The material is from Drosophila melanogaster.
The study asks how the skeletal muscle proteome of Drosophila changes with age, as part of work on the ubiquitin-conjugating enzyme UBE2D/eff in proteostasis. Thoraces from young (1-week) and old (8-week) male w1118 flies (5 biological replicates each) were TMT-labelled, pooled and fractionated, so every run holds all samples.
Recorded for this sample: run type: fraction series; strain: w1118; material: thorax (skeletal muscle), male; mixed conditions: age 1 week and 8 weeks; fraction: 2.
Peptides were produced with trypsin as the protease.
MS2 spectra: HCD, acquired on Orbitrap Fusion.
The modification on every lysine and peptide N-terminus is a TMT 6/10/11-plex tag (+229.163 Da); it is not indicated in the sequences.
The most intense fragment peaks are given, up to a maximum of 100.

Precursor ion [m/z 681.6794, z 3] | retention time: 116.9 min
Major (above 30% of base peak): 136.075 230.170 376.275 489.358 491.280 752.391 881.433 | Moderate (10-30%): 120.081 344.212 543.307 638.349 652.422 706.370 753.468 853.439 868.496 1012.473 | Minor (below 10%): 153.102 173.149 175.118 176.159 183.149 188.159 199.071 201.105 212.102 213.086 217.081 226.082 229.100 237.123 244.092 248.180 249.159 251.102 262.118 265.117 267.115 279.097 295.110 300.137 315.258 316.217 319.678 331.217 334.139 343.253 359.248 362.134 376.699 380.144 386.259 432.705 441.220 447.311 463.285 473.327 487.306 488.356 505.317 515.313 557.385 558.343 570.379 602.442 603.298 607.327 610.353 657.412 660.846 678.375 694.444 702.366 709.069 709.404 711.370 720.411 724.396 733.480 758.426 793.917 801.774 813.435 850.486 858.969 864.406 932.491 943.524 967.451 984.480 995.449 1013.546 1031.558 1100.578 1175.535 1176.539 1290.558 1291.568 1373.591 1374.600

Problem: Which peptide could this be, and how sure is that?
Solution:
1. NFFNEMYDTYIK - 0.99

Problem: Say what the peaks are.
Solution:
120.081 → imm. F
136.075 → imm. Y
199.071 → internal DT-H2O
217.081 → internal DT
226.082 → internal NE-H2O
230.170 → whole tag
237.123 → internal TY-CO
244.092 → internal NE
251.102 → internal YD-CO
262.118 → internal FN
265.117 → internal TY
267.115 → internal MY-CO
279.097 → internal YD
295.110 → internal MY
316.217 → a1
344.212 → b1
359.248 → y1-NH3
362.134 → internal YDT-H2O
376.275 → y1
380.144 → internal YDT
463.285 → a2
489.358 → y2
491.280 → b2
610.353 → a3
638.349 → b3
652.422 → y3
724.396 → a4
752.391 → b4
753.468 → y4
850.486 → y5-H2O
853.439 → a5
864.406 → b5-NH3
868.496 → y5
881.433 → b5
984.480 → a6
995.449 → b6-NH3
1012.473 → b6
1013.546 → y6-H2O
1031.558 → y6
1175.535 → b7
1290.558 → b8
1291.568 → b8 13C
1373.591 → b9-H2O

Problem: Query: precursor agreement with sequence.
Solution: The theoretical value, m/z 681.6814, yields a relative error of -3.0 ppm.

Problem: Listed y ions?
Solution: y1, y2, y3, y4, y5 and y6.

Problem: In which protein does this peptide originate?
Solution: Probable trafficking protein particle complex subunit 2 (Trs20, Q9VUZ1), residues 96 to 107.